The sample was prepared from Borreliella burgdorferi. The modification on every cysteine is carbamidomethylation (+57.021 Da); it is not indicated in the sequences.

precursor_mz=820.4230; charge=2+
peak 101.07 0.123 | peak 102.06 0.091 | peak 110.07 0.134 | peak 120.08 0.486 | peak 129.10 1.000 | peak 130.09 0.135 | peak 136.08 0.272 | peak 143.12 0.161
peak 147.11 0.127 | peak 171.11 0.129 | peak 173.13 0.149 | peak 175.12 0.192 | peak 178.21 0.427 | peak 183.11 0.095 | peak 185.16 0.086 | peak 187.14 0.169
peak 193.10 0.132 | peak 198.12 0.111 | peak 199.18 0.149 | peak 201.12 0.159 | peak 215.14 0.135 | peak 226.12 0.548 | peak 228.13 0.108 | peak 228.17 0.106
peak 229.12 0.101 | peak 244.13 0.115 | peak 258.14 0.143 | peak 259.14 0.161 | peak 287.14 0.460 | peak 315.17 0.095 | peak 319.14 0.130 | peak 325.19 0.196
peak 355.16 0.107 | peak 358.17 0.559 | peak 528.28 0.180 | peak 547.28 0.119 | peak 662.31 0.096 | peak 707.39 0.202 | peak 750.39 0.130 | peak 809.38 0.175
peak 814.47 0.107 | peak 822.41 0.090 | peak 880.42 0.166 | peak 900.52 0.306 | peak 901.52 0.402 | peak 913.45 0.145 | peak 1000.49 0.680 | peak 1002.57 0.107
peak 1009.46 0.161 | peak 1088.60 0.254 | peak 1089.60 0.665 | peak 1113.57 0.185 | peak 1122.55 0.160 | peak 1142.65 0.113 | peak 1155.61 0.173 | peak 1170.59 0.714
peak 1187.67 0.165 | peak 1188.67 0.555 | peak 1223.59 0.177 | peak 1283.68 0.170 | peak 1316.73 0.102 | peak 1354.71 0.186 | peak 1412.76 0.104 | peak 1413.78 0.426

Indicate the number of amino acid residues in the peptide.
The peptide has 15 residues.

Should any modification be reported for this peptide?
Yes, the peptide bears acetylation on the N-terminus.

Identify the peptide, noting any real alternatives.
[Acetyl]-SGVALGISYGQNLYR [0.99]

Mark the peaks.
101.07 (immonium Q), 102.06 (a(1)), 136.08 (immonium Y), 175.12 (y(1)), 228.13 (int GVA), 258.14 (a(3)), 750.39 (y(6)), 913.45 (y(7)), 1000.49 (y(8)), 1113.57 (y(9)), 1170.59 (y(10)), 1283.68 (y(11)), 1354.71 (y(12))

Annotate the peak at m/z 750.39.
The peak at m/z 750.39 is y(6): the last 6 residues (GQNLYR), charge 1+.

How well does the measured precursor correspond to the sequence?
Since the calculated m/z is 820.4256, the error works out to -3.1 ppm.

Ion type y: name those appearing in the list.
y1, y6, y7, y8, y9, y10, y11 and y12.